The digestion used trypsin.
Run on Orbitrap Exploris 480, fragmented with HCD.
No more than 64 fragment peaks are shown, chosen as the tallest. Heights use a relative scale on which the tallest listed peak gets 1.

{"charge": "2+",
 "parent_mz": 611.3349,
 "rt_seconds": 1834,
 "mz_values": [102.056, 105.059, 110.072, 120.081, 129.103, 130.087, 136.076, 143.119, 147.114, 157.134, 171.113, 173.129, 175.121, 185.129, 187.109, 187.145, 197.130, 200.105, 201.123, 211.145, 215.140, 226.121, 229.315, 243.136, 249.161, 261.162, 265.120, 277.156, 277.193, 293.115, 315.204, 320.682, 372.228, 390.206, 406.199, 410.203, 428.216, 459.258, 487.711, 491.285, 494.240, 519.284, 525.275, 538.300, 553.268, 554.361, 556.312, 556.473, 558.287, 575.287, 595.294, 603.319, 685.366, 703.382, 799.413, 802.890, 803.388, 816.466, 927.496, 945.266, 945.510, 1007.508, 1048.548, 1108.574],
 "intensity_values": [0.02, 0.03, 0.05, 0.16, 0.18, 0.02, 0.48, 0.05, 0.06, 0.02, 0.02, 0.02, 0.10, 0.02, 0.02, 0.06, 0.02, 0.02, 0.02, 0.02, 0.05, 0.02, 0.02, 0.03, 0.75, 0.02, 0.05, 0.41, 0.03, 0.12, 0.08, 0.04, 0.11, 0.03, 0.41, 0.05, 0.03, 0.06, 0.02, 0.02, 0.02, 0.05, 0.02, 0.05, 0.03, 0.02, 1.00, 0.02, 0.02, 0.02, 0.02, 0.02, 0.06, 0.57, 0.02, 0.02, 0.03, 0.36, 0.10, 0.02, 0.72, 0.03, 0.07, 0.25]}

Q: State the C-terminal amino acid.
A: It is lysine (K).

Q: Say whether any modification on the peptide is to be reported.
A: No.

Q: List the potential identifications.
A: IYELFPSGPAK (near certain)

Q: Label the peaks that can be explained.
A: 102.06 is imm(E), 120.08 is imm(F), 129.10 is y1-H2O+, 130.09 is y1-NH3+, 136.08 is imm(Y), 147.11 is y1+, 201.12 is y2-NH3+, 215.14 is EL-CO internal, 226.12 is GPA internal, 243.14 is EL internal, 249.16 is a2+, 261.16 is LF internal, 265.12 is YE-CO internal, 277.16 is b2+, 293.12 is YE internal, 315.20 is y3+, 372.23 is y4+, 390.21 is ELF internal, 406.20 is b3+, 410.20 is PSGPA internal, 459.26 is y5+, 491.29 is a4+, 519.28 is b4+, 538.30 is y6-H2O+, 553.27 is YELF internal, 556.31 is y6+, 685.37 is y7-H2O+, 703.38 is y7+, 816.47 is y8+, 927.50 is y9-H2O+, 945.51 is y9+, 1108.57 is y10+